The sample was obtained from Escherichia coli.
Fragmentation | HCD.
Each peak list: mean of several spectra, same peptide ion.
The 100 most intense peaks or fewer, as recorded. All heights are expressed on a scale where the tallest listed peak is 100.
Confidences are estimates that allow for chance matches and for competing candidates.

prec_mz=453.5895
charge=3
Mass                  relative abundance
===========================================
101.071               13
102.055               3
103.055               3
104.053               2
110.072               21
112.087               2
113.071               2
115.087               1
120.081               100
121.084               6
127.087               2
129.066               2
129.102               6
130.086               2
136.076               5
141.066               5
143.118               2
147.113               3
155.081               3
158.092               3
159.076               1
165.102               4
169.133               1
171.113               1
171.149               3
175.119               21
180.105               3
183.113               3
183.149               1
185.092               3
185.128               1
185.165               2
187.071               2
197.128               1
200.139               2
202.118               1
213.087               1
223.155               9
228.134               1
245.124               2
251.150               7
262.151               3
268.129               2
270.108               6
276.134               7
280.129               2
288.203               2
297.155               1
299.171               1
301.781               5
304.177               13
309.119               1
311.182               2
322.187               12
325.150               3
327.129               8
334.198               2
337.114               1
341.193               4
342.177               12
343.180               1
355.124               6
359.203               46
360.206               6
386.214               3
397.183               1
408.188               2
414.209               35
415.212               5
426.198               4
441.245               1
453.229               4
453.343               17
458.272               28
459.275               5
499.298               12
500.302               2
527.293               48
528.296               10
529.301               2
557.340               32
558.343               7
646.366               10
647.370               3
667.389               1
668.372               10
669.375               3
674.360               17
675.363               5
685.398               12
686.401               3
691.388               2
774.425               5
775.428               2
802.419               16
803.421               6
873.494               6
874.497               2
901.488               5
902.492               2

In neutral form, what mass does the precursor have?
Computed: 1357.747 Da. Method: (m/z − 1.00728) × 3.

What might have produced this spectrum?
RAGEIFQVVPSR
Assignment confidence: confident, 99%

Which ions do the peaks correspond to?
120.081 (immonium F), 527.293 (b5), 359.203 (y3), 414.209 (b4), 557.340 (y5), 458.272 (y4), 175.119 (y1), 674.360 (b6), 802.419 (b7), 101.071 (immonium Q), 342.177 (y3-NH3), 685.398 (y6), 499.298 (a5), 668.372 (y6-NH3), 646.366 (a6), 528.296 (b5 isotope), 558.343 (y5 isotope), 276.134 (internal FQ), 121.084 (immonium F isotope), 360.206 (y3 isotope), 873.494 (a8), 803.421 (b7 isotope), 774.425 (a7), 415.212 (b4 isotope), 675.363 (b6 isotope), 459.275 (y4 isotope), 901.488 (b8), 341.193 (y3-H2O), 386.214 (a4), 686.401 (y6 isotope), 180.105 (y3++), 262.151 (y2), 669.375 (y6-NH3 isotope), 185.092 (internal PS), 647.370 (a6 isotope), 102.055 (immonium E), 158.092 (y1-NH3), 500.302 (a5 isotope), 245.124 (y2-NH3), 874.497 (a8 isotope), 129.066 (internal AG), 112.087 (immonium R-NH3), 902.492 (b8 isotope), 334.198 (y6-H2O++), 187.071 (internal GE), 200.139 (internal QV-CO), 775.428 (a7 isotope), 529.301 (b5 2nd isotope), 441.245 (y4-NH3), 197.128 (internal VP), 397.183 (b4-NH3), 169.133 (internal VP-CO), 228.134 (internal QV), 343.180 (y3-NH3 isotope), 159.076 (internal GE-CO), 667.389 (y6-H2O)

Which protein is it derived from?
Anthranilate synthase component 1 (trpE, P00895), residues 257 to 268.

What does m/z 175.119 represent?
The annotation at m/z 175.119 is y1, which stands for the last residue (R), charge 1+.

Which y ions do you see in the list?
y1, y2, y3, y4, y5 and y6.

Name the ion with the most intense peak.
The ion immonium F accounts for m/z 120.081: the immonium ion of phenylalanine.